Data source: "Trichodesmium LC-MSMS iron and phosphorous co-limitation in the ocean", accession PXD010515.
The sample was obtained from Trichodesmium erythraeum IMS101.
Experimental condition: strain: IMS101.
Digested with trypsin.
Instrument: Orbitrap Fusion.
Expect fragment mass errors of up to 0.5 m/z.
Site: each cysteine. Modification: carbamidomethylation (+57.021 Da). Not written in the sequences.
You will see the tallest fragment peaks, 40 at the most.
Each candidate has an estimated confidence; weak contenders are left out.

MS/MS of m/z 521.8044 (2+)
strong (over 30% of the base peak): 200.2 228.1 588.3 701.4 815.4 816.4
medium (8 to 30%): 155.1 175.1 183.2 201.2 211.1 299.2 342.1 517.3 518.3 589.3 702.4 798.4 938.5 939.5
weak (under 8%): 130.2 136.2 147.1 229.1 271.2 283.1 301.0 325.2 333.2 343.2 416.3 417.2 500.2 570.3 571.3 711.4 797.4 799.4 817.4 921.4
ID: NLNLATQLR
ID confidence: very strong, 99%
Not ruled out: none
Modified residues: none; Chemical formula: C44H79N15O14; Theoretical neutral mass: 1041.5931 Da; Matched intensity: 79%; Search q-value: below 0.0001; Measured neutral mass: 1041.594 Da
Assignments:
m/z 175.1: y1
m/z 416.3: y3
m/z 517.3: y4
m/z 588.3: y5
m/z 701.4: y6
m/z 815.4: y7
m/z 228.1: b2
m/z 342.1: b3
m/z 271.2: y2-NH3
m/z 500.2: y4-NH3
m/z 570.3: y5-H2O
m/z 571.3: y5-NH3
m/z 797.4: y7-H2O
m/z 798.4: y7-NH3
m/z 211.1: b2-NH3
m/z 325.2: b3-NH3
m/z 200.2: a2
m/z 518.3: y4 M+1
m/z 589.3: y5 M+1
m/z 702.4: y6 M+1
m/z 799.4: y7-NH3 M+1
m/z 816.4: y7 M+1